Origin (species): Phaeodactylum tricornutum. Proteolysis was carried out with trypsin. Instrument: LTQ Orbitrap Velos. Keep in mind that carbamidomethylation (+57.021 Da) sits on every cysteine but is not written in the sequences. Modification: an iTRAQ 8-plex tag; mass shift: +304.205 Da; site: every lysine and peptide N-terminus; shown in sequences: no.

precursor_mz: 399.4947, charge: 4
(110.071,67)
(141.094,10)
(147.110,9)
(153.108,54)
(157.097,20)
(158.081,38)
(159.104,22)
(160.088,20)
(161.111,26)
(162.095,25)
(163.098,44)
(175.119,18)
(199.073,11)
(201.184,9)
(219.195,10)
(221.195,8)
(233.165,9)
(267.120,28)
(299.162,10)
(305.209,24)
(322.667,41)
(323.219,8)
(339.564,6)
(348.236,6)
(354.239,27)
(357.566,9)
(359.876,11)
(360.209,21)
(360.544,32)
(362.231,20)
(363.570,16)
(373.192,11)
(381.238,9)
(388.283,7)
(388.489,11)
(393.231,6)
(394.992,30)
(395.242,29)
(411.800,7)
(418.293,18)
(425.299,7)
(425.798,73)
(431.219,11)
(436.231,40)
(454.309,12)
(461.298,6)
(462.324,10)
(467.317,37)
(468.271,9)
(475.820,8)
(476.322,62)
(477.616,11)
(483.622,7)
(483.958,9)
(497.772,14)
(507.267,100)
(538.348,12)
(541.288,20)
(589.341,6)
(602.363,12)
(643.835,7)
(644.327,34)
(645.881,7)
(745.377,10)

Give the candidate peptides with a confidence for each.
LKTHAFNR
Posterior probability: 99%

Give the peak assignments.
H immonium = 110.071, y1 = 175.119, y5 2+ = 322.667, b4 3+ = 363.570, y6 2+ = 373.192, y7 3+ = 393.231, prec-H2O 4+ = 394.992, prec-NH3 4+ = 395.242, b1 = 418.293, b2 2+ = 425.798, y3 = 436.231, b3-H2O 2+ = 467.317, b3 2+ = 476.322, y4 = 507.267, y7 2+ = 589.341, y5 = 644.327, y6 = 745.377